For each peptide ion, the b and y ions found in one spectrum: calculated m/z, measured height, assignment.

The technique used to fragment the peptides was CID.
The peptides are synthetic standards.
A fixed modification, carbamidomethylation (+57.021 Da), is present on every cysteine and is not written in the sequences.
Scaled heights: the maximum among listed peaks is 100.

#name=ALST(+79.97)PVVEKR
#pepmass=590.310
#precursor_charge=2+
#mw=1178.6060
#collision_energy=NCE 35
175.119; 4 (y(1))
185.128; 13 (b(2))
272.160; 1 (b(3))
303.214; 29 (y(2))
315.700; 1 (y(5)++)
364.227; 11 (y(6)++)
432.257; 63 (y(3))
453.174; 15 (b(4))
454.734; 2 (y(7)++)
498.250; 24 (y(8)++)
503.254; 1 (b(9)++)
531.325; 12 (y(4))
550.227; 12 (b(5))
554.792; 7 (y(9)++)
630.393; 2 (y(5))
649.296; 6 (b(6))
727.446; 100 (y(6))
877.407; 5 (b(8))
908.460; 2 (y(7))
995.492; 6 (y(8))
1005.502; 1 (b(9))
//

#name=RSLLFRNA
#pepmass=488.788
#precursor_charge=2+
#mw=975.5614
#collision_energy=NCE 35
204.098; 3 (y(2))
244.140; 3 (b(2))
254.137; 3 (y(4)++)
357.224; 8 (b(3))
360.199; 15 (y(3))
387.243; 67 (b(6)++)
444.264; 100 (b(7)++)
470.309; 44 (b(4))
507.267; 5 (y(4))
617.377; 26 (b(5))
620.352; 8 (y(5))
733.436; 15 (y(6))
820.468; 28 (y(7))
//

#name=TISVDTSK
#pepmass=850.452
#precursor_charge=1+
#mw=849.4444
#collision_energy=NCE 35
302.171; 9 (b(3))
335.193; 42 (y(3))
450.219; 53 (y(4))
516.266; 15 (b(5))
549.288; 25 (y(5))
617.314; 8 (b(6))
636.320; 100 (y(6))
704.346; 73 (b(7))
749.404; 2 (y(7))
//